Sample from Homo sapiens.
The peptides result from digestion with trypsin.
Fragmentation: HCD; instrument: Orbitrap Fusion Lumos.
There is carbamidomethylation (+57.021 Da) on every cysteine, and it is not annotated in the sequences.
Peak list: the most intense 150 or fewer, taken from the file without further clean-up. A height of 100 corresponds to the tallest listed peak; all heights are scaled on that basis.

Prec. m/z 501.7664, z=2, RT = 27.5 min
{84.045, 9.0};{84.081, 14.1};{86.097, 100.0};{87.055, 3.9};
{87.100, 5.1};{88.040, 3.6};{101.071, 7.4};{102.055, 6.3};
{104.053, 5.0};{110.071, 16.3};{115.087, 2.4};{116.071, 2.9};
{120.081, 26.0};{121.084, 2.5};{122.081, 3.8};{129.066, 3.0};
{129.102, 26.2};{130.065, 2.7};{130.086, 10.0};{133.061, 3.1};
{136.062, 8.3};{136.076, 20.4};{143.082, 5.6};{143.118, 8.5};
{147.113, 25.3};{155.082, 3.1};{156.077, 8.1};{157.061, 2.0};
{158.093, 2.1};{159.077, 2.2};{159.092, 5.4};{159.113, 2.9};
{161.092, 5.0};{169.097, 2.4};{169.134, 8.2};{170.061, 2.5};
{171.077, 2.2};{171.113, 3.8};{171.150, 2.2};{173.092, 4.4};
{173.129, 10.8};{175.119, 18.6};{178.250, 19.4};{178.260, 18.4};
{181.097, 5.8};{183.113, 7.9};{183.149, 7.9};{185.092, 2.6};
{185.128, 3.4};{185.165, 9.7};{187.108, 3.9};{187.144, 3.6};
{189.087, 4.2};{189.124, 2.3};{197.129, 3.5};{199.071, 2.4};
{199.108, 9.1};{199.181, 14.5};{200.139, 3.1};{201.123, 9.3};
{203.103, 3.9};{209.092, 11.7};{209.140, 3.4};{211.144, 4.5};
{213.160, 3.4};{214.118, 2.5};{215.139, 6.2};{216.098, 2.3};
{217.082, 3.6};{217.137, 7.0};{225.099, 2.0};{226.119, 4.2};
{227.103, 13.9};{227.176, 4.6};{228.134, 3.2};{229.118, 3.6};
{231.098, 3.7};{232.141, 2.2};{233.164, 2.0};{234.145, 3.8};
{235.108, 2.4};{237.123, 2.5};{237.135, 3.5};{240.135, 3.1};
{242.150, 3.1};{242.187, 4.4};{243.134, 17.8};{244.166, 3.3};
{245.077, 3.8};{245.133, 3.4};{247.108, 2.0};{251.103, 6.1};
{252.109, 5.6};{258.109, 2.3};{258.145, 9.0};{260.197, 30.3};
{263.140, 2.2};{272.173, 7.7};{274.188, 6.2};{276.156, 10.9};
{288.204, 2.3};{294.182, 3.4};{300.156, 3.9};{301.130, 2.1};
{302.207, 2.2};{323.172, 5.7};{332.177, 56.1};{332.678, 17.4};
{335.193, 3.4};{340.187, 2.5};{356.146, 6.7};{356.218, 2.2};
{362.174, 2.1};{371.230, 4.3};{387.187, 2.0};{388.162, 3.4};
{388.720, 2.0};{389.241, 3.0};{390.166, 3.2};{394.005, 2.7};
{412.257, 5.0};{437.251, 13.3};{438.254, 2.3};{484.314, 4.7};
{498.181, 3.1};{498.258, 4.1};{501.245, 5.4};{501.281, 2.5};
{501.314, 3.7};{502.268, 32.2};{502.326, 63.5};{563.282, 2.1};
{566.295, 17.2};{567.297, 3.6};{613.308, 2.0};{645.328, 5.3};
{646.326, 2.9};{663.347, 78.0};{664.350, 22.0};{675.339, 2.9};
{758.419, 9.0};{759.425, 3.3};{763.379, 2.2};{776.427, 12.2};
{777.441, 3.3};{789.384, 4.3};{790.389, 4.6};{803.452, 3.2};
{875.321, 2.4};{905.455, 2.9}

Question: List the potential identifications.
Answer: EPLPEYVR
Match probability: 99%
Close rivals: none found

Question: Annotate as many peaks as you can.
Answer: 84.045 immonium E-H2O, 86.097 immonium L/I, 87.100 immonium L/I+i, 102.055 a_1, 136.076 immonium Y, 158.093 y_1-NH3, 175.119 y_1, 199.108 a_2, 209.092 b_2-H2O, 227.103 b_2, 274.188 y_2, 323.172 y_5-H2O^2, 332.177 y_5^2, 332.678 y_5^2+i, 340.187 b_3, 388.720 y_6^2, 390.166 PEY internal, 437.251 y_3, 438.254 y_3+i, 566.295 y_4, 567.297 y_4+i, 663.347 y_5, 664.350 y_5+i, 758.419 y_6-H2O, 759.425 y_6-H2O+i, 776.427 y_6

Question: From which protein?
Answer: RNA-binding protein NOB1 (NOB1, Q9ULX3), residues 57 to 64.

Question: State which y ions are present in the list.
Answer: y1, y2, y3, y4, y5 and y6.

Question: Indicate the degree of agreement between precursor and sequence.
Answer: Theoretical m/z 501.7664; mass error +0.1 ppm.

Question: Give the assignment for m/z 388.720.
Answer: It is y_6^2 at m/z 388.720: the last 6 residues (LPEYVR), charge 2+.